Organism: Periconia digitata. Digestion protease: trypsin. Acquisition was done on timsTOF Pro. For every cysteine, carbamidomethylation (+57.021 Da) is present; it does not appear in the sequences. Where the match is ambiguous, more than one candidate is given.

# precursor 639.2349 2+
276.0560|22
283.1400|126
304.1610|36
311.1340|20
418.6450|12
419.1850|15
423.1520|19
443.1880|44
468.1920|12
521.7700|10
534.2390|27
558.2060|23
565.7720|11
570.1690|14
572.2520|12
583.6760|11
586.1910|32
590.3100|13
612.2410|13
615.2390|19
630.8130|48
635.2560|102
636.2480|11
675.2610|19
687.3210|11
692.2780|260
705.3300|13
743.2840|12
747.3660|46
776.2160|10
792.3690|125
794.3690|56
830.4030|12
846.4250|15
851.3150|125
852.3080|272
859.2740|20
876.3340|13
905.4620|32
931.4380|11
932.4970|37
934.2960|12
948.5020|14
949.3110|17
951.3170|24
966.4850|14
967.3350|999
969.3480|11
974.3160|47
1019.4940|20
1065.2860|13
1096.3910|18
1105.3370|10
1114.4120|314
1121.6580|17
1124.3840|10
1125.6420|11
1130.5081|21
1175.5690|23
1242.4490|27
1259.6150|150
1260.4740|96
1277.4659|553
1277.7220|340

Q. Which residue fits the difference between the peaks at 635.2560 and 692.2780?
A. For a gap of 57.0220, the match is glycine (G), with residue mass 57.0215.

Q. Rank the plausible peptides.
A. YFDCGTDDER
Estimated probability: 99%
Competing matches: none close

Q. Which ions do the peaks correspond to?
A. y2 (304.16), y3 (419.19), y5 (635.26), y6 (692.28), y7 (852.31), y8 (967.34), y9 (1114.41), b2 (311.13), b4 (586.19), b7 (859.27), b8 (974.32), y6-NH3 (675.26), y8-H2O (949.31), y9-H2O (1096.39), a2 (283.14), prec (1277.47)

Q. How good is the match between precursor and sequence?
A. Expected m/z 639.2406; deviation -8.9 ppm.